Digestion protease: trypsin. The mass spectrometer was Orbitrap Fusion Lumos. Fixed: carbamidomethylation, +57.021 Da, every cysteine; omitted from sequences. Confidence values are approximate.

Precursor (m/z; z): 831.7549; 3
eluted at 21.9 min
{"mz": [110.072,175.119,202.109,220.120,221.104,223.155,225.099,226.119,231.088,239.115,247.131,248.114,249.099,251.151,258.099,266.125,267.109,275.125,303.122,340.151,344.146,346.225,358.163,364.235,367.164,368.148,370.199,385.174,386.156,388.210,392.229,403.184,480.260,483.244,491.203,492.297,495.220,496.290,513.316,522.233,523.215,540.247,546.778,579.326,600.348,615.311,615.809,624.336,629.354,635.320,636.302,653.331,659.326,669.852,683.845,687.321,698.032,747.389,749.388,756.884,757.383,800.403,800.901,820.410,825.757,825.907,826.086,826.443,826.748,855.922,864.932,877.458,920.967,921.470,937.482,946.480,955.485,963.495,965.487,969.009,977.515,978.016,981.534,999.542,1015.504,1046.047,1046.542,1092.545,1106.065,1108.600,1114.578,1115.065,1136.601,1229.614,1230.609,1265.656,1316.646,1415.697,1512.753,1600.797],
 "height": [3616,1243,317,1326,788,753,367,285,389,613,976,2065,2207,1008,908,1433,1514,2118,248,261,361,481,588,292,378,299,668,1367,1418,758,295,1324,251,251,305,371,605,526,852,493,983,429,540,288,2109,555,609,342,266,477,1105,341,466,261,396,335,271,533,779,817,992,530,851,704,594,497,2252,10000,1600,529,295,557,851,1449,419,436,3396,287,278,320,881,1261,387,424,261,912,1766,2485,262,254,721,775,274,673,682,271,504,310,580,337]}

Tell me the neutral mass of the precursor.
2492.243 Da, obtained as 3 × (m/z − 1.00728).

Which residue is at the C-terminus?
Arginine [R].

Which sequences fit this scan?
1. QHHHLLQSPVSHHEPESPQLR - near certain

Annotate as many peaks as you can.
y7: 826.44
imm. H: 110.07
y8: 955.49
y9: 1092.55
prec-NH3+++: 826.09
b2-NH3: 249.10
int HH: 275.13
y5: 600.35
b2-H2O: 248.11
y18++ M+1: 1046.54
int HE: 267.11
y16++ M+1: 921.47
b2: 266.13
b3-NH3: 386.16
b3-H2O: 385.17
b3: 403.18
y17++ M+1: 978.02
y1: 175.12
b5-NH3: 636.30
int HL: 251.15
y13++ M+1: 757.38
b4-NH3: 523.22
int HH-CO: 247.13
y18++: 1046.05
y17++: 977.52
y4: 513.32
y14++ M+1: 800.90
y16++: 920.97
y13++: 756.88
b6-NH3: 749.39
int HHL: 388.21
int HL-CO: 223.16
y19++: 1114.58
y10 M+1: 1230.61
y10: 1229.61
int HE-CO: 239.12
y10++ M+1: 615.81
prec-H2O+++: 825.76
y13: 1512.75
b7-NH3: 877.46
y10++: 615.31
y9++: 546.78
y14++: 800.40
y15-NH3++: 855.92
y4-NH3: 496.29
y11: 1316.65
b14-NH3++: 825.91
b4-H2O: 522.23
b5-H2O: 635.32
b4: 540.25
y8-H2O: 937.48
int HLLQ: 492.30
int SH: 225.10
b5: 653.33
int PVSHHE: 687.32
y17-NH3++: 969.01
y12: 1415.70
int SHHE: 491.20
int HLL: 364.24
b8-H2O: 963.50
int PQ: 226.12
y19-NH3++: 1106.07

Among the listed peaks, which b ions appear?
b2, b3, b4 and b5.

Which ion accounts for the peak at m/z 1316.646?
The signal at m/z 1316.646 corresponds to y11, namely the last 11 residues (SHHEPESPQLR), charge 1+.